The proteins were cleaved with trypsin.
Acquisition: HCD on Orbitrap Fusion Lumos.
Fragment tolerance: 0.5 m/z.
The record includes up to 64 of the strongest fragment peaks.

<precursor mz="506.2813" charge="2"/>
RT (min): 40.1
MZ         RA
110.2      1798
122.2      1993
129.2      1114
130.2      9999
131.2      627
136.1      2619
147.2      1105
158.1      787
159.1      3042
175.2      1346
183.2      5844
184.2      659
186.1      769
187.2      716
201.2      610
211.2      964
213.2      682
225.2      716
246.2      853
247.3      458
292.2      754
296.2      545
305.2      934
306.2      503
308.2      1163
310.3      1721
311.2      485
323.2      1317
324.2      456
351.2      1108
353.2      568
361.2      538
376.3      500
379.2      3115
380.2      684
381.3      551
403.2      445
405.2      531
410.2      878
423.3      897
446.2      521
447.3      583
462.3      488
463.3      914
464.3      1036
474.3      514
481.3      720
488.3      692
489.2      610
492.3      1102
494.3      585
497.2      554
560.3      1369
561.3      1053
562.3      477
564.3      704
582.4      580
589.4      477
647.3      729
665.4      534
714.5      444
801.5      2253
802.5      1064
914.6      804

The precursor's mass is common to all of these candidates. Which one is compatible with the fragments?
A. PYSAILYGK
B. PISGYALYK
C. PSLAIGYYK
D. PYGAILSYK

The answer is PISGYALYK, option B. Compare the matched b and y ions: 3 for A, 10 for B, 4 for C and 4 for D.

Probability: 99%
Annotation: 129.2 (y1-H2O); 130.2 (y1-NH3); 136.1 (Y immonium); 147.2 (y1); 183.2 (a2); 211.2 (b2); 292.2 (y2-H2O); 310.3 (y2); 405.2 (y3-H2O); 423.3 (y3); 494.3 (y4); 589.4 (b6); 714.5 (y6); 801.5 (y7); 802.5 (y7 isotope); 914.6 (y8)